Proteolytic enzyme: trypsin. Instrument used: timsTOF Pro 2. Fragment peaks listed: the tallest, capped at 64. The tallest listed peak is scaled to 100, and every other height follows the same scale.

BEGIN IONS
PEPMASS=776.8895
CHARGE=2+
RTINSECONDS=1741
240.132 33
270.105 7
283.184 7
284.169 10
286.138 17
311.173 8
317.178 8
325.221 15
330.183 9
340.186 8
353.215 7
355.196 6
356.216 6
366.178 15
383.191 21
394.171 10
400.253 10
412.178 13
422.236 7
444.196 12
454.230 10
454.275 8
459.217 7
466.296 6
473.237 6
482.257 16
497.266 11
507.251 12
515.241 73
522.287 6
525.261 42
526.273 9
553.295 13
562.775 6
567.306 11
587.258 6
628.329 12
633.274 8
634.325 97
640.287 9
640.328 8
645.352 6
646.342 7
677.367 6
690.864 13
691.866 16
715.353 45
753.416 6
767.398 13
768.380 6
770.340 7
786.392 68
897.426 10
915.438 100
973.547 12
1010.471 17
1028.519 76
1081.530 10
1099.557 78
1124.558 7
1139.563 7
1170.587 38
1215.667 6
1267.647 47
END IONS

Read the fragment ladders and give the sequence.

With a charge of 2+, the precursor at m/z 776.8895 amounts to 1551.764 Da as a neutral molecule.

y ladder, starting at 19.018 for water plus a proton, read from the C-terminus:
y2 284.169: +265.151 = a gap, perhaps H + K
y3 444.196: +160.027 = C(+57.02)
y4 515.241: +71.045 = A
y5 628.329: +113.088 = L/I
y6 715.353: +87.024 = S
y7 786.392: +71.039 = A
y8 915.438: +129.046 = E
y9 1028.519: +113.081 = L/I
y10 1099.557: +71.038 = A
y11 1170.587: +71.030 = A
y12 1267.647: +97.060 = P
Gap from the last y ion to MH+: 285.12 = a gap, perhaps E + R

b ladder as read from the N-terminus, with a proton (1.007) as the base:
b 286.138: +285.131 = a gap, perhaps E + R, or V + W
b 383.191: +97.053 = P
b 454.230: +71.039 = A
b 525.261: +71.031 = A
b 767.398: +242.137 = a gap, perhaps E + L/I, or K + N

These steps get as far as <gap 285.131>PAALEASLAC(cam)<gap 265.151>, leaving the gaps open. Read L as L or I.

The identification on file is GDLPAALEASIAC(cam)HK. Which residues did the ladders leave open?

285.131 = GDL (calculated 285.132)
265.151 = HK (calculated 265.154)
Calculated mass 1551.772 Da; observed 1551.764 Da.

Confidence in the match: 99%
Interpreted peaks: int. PAA 240.13 | y2 284.17 | b3 286.14 | int. LPAA 353.22 | a4 355.20 | b4 383.19 | y3 444.20 | b5 454.23 | int. PAALE 482.26 | b6-H2O 507.25 | y4 515.24 | b6 525.26 | int. PAALEA 553.30 | y5 628.33 | y12++ 634.33 | y13++ 690.86 | y6 715.35 | b8 767.40 | precursor-NH3++ 768.38 | y7 786.39 | y8-H2O 897.43 | y8 915.44 | y9 1028.52 | y10-H2O 1081.53 | y10 1099.56 | y11 1170.59 | y12 1267.65